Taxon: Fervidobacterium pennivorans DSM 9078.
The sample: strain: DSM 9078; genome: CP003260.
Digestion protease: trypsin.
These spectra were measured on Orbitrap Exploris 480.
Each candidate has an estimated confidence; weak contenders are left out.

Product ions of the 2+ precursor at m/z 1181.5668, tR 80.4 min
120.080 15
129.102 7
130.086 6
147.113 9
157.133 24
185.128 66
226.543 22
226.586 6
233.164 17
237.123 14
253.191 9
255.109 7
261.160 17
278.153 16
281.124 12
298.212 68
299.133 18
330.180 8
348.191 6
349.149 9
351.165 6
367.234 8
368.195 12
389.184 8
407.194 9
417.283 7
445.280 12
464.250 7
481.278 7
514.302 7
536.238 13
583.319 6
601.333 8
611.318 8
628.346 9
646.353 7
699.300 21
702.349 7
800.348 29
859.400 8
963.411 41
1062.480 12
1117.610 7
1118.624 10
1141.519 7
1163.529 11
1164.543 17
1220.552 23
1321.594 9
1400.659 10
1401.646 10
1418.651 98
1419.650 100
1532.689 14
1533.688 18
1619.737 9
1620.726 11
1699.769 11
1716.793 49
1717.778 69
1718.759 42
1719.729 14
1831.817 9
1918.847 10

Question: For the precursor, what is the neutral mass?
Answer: 2361.119 Da. Working: subtract the proton mass 1.00728 from the m/z, then multiply by 2.

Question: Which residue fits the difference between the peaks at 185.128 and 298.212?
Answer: It works out to 113.084, which fits leucine or isoleucine (L/I) (residue mass 113.084).

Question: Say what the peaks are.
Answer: 120.08 imm. F, 129.10 y(1)-H2O, 130.09 y(1)-NH3, 147.11 y(1), 157.13 a(2), 185.13 b(2), 233.16 internal LF-CO, 261.16 internal LF, 278.15 y(2), 281.12 internal SNP-H2O, 298.21 b(3), 299.13 internal SNP, 330.18 internal LFS-H2O, 348.19 internal LFS, 349.15 internal FSN, 389.18 y(3)-H2O, 407.19 y(3), 417.28 a(4), 445.28 b(4), 514.30 b(5)-H2O, 536.24 y(4), 628.35 b(6)-H2O, 646.35 b(6), 699.30 y(5), 800.35 y(6), 963.41 y(7), 1062.48 y(8), 1163.53 y(9), 1220.55 y(10), 1321.59 y(11), 1418.65 y(12), 1419.65 y(12) iso1, 1532.69 y(13), 1533.69 y(13) iso1, 1619.74 y(14)

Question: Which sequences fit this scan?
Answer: AILFSNPSNPTGTVYTYEEMK, almost certain

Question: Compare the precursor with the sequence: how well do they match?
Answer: The calculated value is m/z 1181.5672, and the resulting error is -0.3 ppm.

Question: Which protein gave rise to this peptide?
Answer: Aminotransferase (Ferpe_1560, H9UDN4), residues 167 to 187.